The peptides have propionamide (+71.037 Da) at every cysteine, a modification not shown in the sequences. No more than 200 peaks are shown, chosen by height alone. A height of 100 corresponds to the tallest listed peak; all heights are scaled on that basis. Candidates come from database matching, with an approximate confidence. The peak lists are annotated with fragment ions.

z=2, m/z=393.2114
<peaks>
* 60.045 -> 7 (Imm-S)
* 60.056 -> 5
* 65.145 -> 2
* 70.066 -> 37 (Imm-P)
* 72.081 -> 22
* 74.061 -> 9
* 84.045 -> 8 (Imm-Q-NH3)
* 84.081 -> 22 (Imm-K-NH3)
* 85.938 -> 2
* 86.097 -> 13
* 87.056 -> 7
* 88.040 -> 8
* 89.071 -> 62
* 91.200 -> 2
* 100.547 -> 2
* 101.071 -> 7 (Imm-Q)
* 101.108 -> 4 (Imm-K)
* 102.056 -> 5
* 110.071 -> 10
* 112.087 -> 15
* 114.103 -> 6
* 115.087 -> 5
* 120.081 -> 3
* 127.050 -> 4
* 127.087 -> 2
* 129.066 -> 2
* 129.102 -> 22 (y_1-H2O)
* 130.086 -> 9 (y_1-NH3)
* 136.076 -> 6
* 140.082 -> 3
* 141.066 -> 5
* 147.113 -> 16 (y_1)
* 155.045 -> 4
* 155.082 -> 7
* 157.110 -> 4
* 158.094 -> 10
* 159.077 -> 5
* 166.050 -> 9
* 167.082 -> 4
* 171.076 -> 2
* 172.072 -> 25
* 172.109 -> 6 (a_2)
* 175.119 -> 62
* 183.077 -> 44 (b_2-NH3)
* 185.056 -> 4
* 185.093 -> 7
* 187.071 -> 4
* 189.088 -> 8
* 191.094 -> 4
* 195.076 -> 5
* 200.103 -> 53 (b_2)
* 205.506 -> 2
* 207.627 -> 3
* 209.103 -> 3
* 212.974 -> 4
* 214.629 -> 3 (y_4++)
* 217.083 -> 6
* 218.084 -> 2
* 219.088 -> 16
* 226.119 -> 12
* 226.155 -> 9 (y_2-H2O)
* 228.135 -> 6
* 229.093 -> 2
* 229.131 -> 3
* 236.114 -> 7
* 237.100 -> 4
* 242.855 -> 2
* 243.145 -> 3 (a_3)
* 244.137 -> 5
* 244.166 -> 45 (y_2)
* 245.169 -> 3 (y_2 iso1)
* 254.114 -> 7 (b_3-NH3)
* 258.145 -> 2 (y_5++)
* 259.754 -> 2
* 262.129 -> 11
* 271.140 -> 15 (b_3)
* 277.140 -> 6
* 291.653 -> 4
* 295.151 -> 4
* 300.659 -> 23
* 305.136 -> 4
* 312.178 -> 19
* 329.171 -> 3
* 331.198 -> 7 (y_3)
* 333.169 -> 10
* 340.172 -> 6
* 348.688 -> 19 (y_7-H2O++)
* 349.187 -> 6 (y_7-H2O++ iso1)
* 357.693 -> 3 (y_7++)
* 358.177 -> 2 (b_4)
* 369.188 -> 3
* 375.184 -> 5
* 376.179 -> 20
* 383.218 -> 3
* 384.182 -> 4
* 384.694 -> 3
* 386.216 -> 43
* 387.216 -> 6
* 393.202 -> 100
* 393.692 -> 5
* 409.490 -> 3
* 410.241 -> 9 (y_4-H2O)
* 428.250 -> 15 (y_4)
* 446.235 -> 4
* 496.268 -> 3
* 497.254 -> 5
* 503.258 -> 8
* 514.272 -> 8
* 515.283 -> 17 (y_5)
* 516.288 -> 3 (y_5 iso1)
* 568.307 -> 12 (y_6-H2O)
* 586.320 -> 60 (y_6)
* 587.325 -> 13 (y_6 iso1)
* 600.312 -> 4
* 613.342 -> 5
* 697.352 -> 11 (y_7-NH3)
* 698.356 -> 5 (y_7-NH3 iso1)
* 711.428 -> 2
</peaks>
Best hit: AQASPSPK
Probability correct: 0.99
Modified residues: none; Error: +0.4 ppm; Share of listed intensity explained: 40%; Bonds covered: 7 of 7; Protein match: ATP synthase F(1) complex catalytic subunit beta, mitochondrial (ATP5F1B, P00829); Position in protein: 48-55; Residues the ladder does not order: none

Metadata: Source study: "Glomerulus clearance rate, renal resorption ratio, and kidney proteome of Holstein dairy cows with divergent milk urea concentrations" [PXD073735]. The biological source of the sample is Bos taurus. Recorded for this sample: strain: German Holstein; material: kidney cortex and medulla; medium: total mixed ration, 15% crude protein. The proteins had been digested by trypsin. Measurements were performed with Q Exactive HF as the instrument.